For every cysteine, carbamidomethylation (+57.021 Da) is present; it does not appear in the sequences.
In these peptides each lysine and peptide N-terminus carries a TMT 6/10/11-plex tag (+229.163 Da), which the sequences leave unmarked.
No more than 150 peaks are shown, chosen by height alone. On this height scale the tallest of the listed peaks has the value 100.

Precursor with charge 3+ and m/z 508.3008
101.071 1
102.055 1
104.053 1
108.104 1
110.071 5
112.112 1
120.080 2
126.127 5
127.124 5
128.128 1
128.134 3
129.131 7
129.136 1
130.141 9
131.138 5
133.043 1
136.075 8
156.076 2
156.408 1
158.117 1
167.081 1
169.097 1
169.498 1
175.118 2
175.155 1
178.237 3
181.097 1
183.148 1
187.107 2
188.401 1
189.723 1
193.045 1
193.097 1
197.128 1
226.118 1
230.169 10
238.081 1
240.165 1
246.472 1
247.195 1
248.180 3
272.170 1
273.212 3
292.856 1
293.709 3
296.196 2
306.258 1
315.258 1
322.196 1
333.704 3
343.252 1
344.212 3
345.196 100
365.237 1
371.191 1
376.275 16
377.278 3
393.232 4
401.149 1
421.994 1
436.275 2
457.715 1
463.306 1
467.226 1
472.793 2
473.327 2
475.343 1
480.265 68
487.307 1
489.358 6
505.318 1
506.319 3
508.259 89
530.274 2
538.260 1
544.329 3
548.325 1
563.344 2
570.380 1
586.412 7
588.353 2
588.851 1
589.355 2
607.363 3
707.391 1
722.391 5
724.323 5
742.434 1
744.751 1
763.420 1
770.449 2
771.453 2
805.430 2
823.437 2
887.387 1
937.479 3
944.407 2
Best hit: YITDTNPLK - 99%
Modifications: only the fixed ones
Monoisotopic mass: 1521.8808 Da
Precursor error: -0.2 ppm
Intensity explained: 23%
Backbone bonds with an ion: 8 of 8
Protein match: P-type domain-containing protein (MGAM, A0ABI7Z024)
Residues: 1752-1760
Taxon: Felis catus
Neutral mass: 1521.881 Da
What each peak is: 376.275 [y1]; 230.169 [tag ion]; 130.141 [reporter]; 136.075 [Imm-Y]; 586.412 [y3]; 129.131 [reporter]; 489.358 [y2]; 722.391 [b4]; 127.124 [reporter]; 126.127 [reporter]; 131.138 [reporter]; 393.232 [b1]; 128.134 [reporter]; 937.479 [b6]; 607.363 [b3]; 377.278 [y1 isotope]; 293.709 [y3^2+]; 506.319 [b2]; 805.430 [b5-H2O]; 823.437 [b5]; 365.237 [a1]; 129.136 [reporter]; 128.128 [reporter]

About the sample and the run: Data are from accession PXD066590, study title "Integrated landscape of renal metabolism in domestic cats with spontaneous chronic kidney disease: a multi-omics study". Organism of origin: Felis catus. The digest was prepared with trypsin. The instrument used was Orbitrap Fusion Lumos.